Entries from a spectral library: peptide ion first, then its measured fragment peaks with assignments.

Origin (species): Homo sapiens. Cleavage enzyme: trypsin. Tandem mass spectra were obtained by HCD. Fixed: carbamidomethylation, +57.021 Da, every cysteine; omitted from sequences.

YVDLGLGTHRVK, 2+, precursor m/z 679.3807
129.103,7 <y1-18>
136.075,85 <immonium Y>
147.077,6
147.113,9 <y1>
201.125,7 <int DL-28>
229.120,6 <int DL>
235.144,100 <a2>
258.111,7
263.139,33 <b2>
284.141,7
286.139,12 <int DLG>
378.166,80 <b3>
402.288,7
434.261,15 <y8^2+>
463.267,6
490.803,27 <y9^2+>
491.311,8
512.294,11
520.286,6
539.349,10
548.321,36 <y10^2+>
549.817,20
550.326,9
588.853,6 <y11-18^2+>
597.852,20 <y11^2+>
602.854,6
640.393,12 <y5>
670.391,8
670.890,10
697.410,54 <y6>
715.446,7
780.365,6
810.493,20 <y7>
811.518,7
815.532,7
867.515,89 <y8>
980.597,27 <y9>
981.635,10
1078.648,6
1095.430,9
1095.671,96
1096.627,37
1098.637,12
1099.678,8
1194.750,8
How sure: 0.99

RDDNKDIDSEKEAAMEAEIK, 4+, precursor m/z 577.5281
129.103,90 <y1-18>
130.087,44 <y1-17>
136.076,31
147.114,82 <y1>
159.076,18
170.118,33
171.150,18
201.088,16 <int EA>
201.125,28
230.078,57 <int DN>
240.135,65 <int EK-18>
258.146,20 <int EK>
260.198,62 <y2>
273.031,17
297.636,30
298.108,87
306.642,30 <b5-17^2+>
355.072,25
363.662,22 <b6-18^2+>
364.157,25 <b6-17^2+>
372.669,73 <b6^2+>
387.164,91 <b3>
415.212,18
429.212,28 <b7^2+>
460.278,39 <y4>
476.886,18
478.272,24
482.558,19 <b12^3+>
486.725,19 <b8^2+>
496.993,26
501.207,27 <b4>
504.281,23
506.236,17 <b13^3+>
520.285,22
545.309,29
548.264,17
555.250,34
569.273,29
573.272,32 <precursor-17^4+>
573.518,21 <precursor-17^4+ M+1>
575.322,100
589.325,43 <y5>
603.268,23
629.301,22 <b5>
641.312,19
658.806,19 <b11^2+>
668.329,17 <y12^2+>
686.297,21
714.333,18 <b12-18^2+>
720.361,52 <y6>
720.850,17
723.330,24 <b12^2+>
725.844,40 <y13^2+>
738.386,35
744.327,31 <b6>
758.849,19 <b13^2+>
782.387,25 <y14^2+>
791.403,48 <y7>
794.380,21
839.901,30 <y15^2+>
862.438,45 <y8>
967.460,45
991.480,22 <y9>
1024.447,20 <b18^2+>
How sure: 0.99

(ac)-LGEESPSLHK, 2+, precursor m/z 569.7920
110.071,23 <immonium H>
128.107,63 <a1>
129.102,24 <y1-18>
130.086,15 <y1-17>
136.076,6
141.066,6
147.113,29 <y1>
156.102,37 <b1>
159.077,27 <int GE-28>
169.133,5
170.045,7
175.119,15
187.071,82 <int GE>
199.180,28
213.123,40 <b2>
213.992,7
227.174,21
242.150,5
244.093,6
256.002,15
266.161,18 <y2-18>
274.013,27
284.009,65
284.172,38 <y2>
291.174,5 <y5^2+>
294.952,11
314.171,5 <a3>
316.113,20 <int GEE>
342.166,20 <b3>
390.208,22 <y7-18^2+>
397.254,7 <y3>
403.143,5 <int GEES>
435.234,5 <int PSLH>
442.238,7
453.976,5
454.728,6 <y8-18^2+>
471.204,5 <b4>
483.239,6 <y9-18^2+>
484.288,13 <y4>
492.246,23 <y9^2+>
494.272,5
507.972,6
509.990,5
523.260,5
556.323,7
560.785,15 <precursor-18^2+>
581.339,78 <y5>
668.372,78 <y6>
752.441,12
753.454,5
764.415,6
779.407,22 <y7-18>
780.400,14
797.416,76 <y7>
813.408,5
837.378,12
855.381,5
908.444,5 <y8-18>
910.507,13
911.507,13
926.457,17 <y8>
965.464,17 <y9-18>
983.478,100 <y9>
993.453,5
How sure: 0.99